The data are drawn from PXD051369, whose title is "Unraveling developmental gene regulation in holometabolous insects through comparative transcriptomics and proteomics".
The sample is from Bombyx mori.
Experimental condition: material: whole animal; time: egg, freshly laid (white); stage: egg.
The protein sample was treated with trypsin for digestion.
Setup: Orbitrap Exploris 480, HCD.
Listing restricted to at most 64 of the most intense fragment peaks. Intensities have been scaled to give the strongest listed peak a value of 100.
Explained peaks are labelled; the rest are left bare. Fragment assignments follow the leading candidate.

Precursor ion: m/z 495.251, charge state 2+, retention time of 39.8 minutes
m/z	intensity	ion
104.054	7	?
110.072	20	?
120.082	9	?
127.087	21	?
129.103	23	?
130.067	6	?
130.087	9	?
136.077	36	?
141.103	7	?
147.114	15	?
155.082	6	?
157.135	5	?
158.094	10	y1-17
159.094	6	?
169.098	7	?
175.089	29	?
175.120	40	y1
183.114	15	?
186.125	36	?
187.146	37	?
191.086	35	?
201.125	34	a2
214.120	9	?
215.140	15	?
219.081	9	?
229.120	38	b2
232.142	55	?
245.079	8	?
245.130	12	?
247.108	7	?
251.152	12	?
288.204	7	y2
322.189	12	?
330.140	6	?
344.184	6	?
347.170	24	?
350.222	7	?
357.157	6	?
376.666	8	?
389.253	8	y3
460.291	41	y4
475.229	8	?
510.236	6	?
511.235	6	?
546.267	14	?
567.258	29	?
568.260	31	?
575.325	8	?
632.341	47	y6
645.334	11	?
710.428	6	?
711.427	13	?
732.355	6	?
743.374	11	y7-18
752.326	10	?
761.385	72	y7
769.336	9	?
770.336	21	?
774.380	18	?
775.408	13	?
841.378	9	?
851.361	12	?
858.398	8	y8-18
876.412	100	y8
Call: IDEGDATLR (0.99)
Mods: none
Theoretical neutral mass: 988.4825 Da
Intensity explained: 35%
Bonds covered: 7 of 8
Protein: Probable glutamine--tRNA ligase (A0A8R2R210)
Location: 402-410
Protein's organism: Bombyx mori
Neutral mass: 988.487 Da
Order not shown by the fragments: G4-D5